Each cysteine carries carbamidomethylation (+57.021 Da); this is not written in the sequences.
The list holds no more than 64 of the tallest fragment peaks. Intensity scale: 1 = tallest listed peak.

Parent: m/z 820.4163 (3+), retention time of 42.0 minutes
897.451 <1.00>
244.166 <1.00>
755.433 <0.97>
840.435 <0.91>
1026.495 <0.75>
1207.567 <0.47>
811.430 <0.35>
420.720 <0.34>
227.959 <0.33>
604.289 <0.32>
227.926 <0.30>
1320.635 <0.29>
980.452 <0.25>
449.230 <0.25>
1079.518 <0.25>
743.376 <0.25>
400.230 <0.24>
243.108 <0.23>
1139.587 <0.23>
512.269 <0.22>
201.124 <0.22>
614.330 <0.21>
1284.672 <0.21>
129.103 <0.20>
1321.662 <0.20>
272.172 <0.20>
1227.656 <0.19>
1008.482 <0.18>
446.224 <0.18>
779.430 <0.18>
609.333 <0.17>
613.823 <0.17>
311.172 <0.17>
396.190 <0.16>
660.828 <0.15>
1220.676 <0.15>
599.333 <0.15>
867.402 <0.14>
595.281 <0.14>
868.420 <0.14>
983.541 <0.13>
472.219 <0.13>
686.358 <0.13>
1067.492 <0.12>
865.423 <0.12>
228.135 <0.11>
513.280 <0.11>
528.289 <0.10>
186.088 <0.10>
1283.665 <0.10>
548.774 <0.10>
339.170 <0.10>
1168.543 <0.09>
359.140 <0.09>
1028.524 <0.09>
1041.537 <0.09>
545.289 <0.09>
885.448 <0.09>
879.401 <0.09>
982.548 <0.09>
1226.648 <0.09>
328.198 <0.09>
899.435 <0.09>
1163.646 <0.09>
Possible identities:
* DLNGAAAHETVQLLEGPGSAQGAPR 99%
Elemental formula: C103H167N33O37
Mass error: +2.8 ppm
Intensity explained: 49%
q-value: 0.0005
Cleavage: one end was not made by the enzyme
Residues whose order the peaks leave open: D1-E9, G22-A23, P24-R25
Fragment assignments:
* 186.088 = internal QG
* 201.124 = a2
* 228.135 = internal LN
* 243.108 = internal NGA
* 272.172 = y2
* 400.230 = y4
* 420.720 = y9^2
* 449.230 = y10^2
* 528.289 = y5
* 595.281 = b7-H2O
* 599.333 = y6
* 604.289 = b12^2
* 660.828 = b13^2
* 686.358 = y7
* 743.376 = y8
* 840.435 = y9
* 879.401 = b9
* 897.451 = y10
* 980.452 = b10
* 1008.482 = y11-H2O
* 1026.495 = y11
* 1079.518 = b11
* 1139.587 = y12
* 1207.567 = b12
* 1320.635 = b13

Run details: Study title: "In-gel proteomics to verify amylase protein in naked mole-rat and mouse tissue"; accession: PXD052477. Species in the dataset: Mus musculus and Heterocephalus glaber. The study asks how naked mole-rat hearts handle glycogen under anoxia and whether amylase protein is present in naked mole-rat and mouse organs. Heart, liver and brain homogenates from both species were separated by SDS-PAGE, and bands in the expected amylase size ranges were excised and analysed by proteomics to verify amylase. The sample: extract: in-gel tryptic digest. Digestion protease: trypsin. The mass spectrometer used was Orbitrap Exploris 480, with HCD as the fragmentation method.